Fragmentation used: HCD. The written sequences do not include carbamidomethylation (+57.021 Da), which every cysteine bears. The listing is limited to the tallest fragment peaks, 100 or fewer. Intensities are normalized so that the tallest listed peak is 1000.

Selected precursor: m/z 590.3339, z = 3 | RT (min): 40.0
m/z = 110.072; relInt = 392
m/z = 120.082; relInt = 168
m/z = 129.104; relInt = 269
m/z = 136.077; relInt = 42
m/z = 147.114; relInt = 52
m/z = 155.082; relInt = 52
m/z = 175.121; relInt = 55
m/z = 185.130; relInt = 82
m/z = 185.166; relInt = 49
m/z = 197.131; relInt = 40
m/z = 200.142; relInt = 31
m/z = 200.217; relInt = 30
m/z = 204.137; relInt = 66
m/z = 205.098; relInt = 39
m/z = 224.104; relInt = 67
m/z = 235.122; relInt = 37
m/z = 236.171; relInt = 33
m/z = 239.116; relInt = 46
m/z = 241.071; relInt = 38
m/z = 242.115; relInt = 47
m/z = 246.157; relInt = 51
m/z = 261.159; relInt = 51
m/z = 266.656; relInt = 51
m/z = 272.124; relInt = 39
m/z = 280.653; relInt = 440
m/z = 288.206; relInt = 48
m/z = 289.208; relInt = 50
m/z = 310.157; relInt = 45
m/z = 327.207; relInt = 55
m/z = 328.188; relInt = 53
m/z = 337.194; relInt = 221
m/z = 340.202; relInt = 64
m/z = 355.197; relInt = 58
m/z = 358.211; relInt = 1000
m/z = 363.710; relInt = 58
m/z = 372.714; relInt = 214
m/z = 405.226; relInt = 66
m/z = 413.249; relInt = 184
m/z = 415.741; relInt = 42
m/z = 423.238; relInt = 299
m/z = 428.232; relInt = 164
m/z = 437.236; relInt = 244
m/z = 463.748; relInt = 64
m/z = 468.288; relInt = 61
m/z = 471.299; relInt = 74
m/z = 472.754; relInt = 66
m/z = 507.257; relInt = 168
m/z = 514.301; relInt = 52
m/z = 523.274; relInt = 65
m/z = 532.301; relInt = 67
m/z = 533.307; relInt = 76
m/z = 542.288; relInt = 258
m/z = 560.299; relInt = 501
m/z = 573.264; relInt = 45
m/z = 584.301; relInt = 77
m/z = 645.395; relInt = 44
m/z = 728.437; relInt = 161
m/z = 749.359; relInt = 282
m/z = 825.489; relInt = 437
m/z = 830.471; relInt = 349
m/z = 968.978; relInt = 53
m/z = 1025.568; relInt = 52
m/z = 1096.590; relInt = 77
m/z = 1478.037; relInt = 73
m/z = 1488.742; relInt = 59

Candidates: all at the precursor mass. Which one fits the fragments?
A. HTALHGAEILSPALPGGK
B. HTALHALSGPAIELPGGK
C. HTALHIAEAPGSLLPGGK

C, HTALHIAEAPGSLLPGGK.

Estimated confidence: firm, 99%
Peaks accounted for:
110.072,immonium H
129.104,y1-H2O
147.114,y1
155.082,int. PG
185.130,int. AL
204.137,y2
224.104,int. PGS-H2O
239.116,b2
242.115,int. PGS
261.159,y3
272.124,int. AEA
280.653,b5²⁺
327.207,y7-H2O²⁺
328.188,b6-H2O²⁺
337.194,b6²⁺
340.202,y4-H2O
358.211,y4
363.710,b7-H2O²⁺
372.714,b7²⁺
405.226,b4-H2O
413.249,y9²⁺
423.238,b4
428.232,b8-H2O²⁺
437.236,b8²⁺
463.748,b9-H2O²⁺
468.288,int. PGSLL
471.299,y5
472.754,b9²⁺
532.301,a5
542.288,b5-H2O
560.299,b5
584.301,b12-H2O²⁺
728.437,y8
825.489,y9
1025.568,y11